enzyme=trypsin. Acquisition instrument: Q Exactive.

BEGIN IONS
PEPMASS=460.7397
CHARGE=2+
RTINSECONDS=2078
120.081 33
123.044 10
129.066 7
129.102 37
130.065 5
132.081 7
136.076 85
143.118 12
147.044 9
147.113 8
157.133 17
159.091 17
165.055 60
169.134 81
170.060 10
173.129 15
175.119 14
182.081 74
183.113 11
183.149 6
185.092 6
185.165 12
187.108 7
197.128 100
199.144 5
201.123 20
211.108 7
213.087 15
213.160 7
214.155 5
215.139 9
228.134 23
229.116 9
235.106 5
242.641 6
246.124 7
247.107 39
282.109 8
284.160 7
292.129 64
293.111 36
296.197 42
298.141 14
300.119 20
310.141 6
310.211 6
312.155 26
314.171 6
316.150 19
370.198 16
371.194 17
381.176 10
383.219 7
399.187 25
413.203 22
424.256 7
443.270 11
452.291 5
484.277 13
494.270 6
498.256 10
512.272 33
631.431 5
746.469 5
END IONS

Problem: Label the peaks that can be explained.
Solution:
* 182.08 = y1
* 310.14 = y2
* 201.12 = b2
* 316.15 = b3
* 413.20 = b4
* 512.27 = b5
* 292.13 = y2-H2O
* 293.11 = y2-NH3
* 183.11 = b2-H2O
* 298.14 = b3-H2O
* 173.13 = a2
* 484.28 = a5
* 282.11 = int SDP-H2O
* 296.20 = int PVV
* 300.12 = int SDP
* 312.16 = int DPV
* 399.19 = int SDPV
* 424.26 = int PVVQ
* 136.08 = immonium Y

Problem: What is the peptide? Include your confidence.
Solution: ISDPVVQY [near certain, 99%]

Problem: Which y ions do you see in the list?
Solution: y1 and y2.

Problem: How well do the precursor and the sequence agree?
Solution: Theory gives m/z 460.7398; the error is then -0.3 ppm.

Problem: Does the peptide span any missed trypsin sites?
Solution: Missed cleavages: none.